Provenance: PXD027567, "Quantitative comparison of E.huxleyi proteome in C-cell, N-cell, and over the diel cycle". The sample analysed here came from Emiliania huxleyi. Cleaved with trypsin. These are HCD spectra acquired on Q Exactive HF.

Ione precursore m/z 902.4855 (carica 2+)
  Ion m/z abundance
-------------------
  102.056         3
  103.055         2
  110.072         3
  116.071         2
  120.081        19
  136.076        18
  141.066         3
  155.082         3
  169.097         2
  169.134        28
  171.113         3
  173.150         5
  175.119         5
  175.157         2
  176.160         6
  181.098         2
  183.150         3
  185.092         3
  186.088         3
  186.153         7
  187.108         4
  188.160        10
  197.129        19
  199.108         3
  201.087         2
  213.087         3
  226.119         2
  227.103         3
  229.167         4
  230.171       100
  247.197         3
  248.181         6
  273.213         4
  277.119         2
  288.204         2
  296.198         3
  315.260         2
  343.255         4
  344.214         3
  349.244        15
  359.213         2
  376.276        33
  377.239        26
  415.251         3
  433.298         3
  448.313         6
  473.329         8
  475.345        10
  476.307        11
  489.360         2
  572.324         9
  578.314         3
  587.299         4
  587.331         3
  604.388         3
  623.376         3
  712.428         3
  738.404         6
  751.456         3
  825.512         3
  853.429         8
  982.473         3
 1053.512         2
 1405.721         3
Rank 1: (tmt)-FVFDDEAFEVK(tmt)
Est. probability: 99%
Modified residues: a TMT 6/10/11-plex tag on the N-terminus and a TMT 6/10/11-plex tag on K11
Theoretical neutral mass: 1802.9496 Da
Error: +3.8 ppm
Bonds covered: 10 of 10
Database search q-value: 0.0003
From protein: Uncharacterized protein (EMIHUDRAFT_112318, R1DC45)
Location: 105-115
Peak labels: 230.171 (tag ion); 376.276 (y1); 377.239 (b1); 120.081 (immonium F); 349.244 (a1); 476.307 (b2); 475.345 (y2); 853.429 (b5); 738.404 (b4); 448.313 (a2); 604.388 (y3); 623.376 (b3); 102.056 (immonium E); 982.473 (b6); 751.456 (y4); 1053.512 (b7)